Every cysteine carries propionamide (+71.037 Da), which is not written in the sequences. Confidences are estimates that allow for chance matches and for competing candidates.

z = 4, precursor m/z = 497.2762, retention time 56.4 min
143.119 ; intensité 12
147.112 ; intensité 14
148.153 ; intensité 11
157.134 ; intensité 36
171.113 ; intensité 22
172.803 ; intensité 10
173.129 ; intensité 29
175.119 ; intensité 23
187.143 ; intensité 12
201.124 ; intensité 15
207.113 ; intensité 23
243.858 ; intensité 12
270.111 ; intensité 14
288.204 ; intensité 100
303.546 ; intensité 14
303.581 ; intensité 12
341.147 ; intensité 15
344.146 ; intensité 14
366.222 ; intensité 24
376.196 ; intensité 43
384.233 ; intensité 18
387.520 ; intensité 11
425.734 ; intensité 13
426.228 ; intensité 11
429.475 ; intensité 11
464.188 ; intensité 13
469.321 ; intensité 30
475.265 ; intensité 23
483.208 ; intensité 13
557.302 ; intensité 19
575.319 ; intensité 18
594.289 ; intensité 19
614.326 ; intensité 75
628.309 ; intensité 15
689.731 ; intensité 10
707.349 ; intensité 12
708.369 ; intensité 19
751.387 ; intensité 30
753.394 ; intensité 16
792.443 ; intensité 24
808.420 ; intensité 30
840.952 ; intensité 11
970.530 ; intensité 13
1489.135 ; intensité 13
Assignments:
mz,ion
175.119,y1 +R
288.204,y2 +L
557.302,y5 +PGD
614.326,y6 +G
751.387,y7 +H
376.196,y7 2+
425.734,y8 2+ +V
475.265,y9 2+ +V
575.319,y11 2+ +SL
792.443,b16 2+
840.952,b17-H2O 2+
173.129,internal LS-CO
201.124,internal LS
270.111,internal PGD
341.147,internal PEN
Candidate: [Acetyl]-AAAKPENLSLVVHGPGDLR (prob. 0.99)
Error: +3.2 ppm; Bond coverage: 9 of 18; Observed mass: 1985.076 Da; Order taken from the database: A1-L8, S9-L10, P15-G16

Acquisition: The specimen is from Bos taurus. Recorded for this sample: strain: German Holstein; material: kidney cortex and medulla; medium: total mixed ration, 15% crude protein. The protease here was trypsin. Analysis was carried out on Q Exactive HF.